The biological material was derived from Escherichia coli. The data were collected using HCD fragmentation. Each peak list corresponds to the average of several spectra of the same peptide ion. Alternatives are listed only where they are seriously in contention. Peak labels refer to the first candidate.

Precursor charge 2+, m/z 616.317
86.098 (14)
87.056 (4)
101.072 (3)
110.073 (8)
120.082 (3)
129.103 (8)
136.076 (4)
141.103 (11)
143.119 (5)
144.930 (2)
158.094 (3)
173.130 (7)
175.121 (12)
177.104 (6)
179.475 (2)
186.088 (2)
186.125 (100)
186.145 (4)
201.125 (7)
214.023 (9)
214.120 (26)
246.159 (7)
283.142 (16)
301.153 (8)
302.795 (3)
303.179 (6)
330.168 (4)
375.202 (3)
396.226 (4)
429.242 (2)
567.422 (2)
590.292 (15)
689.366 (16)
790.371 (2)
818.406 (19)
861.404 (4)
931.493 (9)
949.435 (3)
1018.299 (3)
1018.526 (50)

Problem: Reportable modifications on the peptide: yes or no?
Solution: Yes, the peptide is modified: carbamidomethylation on the N-terminus.

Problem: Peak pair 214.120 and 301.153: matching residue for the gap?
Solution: The interval measures 87.033 and matches serine (S), residue mass 87.032.

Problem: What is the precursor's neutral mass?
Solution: Using (m/z − 1.00728) × 2, the mass is 1230.619 Da.

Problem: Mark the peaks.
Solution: 86.098 = imm L/I; 87.056 = a1; 101.072 = imm Q; 158.094 = y1-NH3; 173.130 = int SL-CO; 175.121 = y1; 186.125 = a2; 201.125 = int SL; 214.120 = b2; 246.159 = y2; 283.142 = b3-H2O; 301.153 = b3; 330.168 = int SLE; 375.202 = y3; 396.226 = b4-H2O; 429.242 = int VSLE; 590.292 = y5; 689.366 = y6; 818.406 = y7; 931.493 = y8; 1018.526 = y9

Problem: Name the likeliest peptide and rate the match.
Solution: (cam)-GVSLEVSQEAR
Match confidence: confident

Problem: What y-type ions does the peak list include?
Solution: y1, y2, y3, y5, y6, y7, y8 and y9.

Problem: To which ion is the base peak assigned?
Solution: The annotation at m/z 186.125 is a2, which stands for the first 2 residues (GV), charge 1+, minus CO.

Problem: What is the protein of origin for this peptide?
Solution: ATP-dependent Clp protease ATP-binding subunit ClpA (clpA, P0ABH9), residues 677 to 687.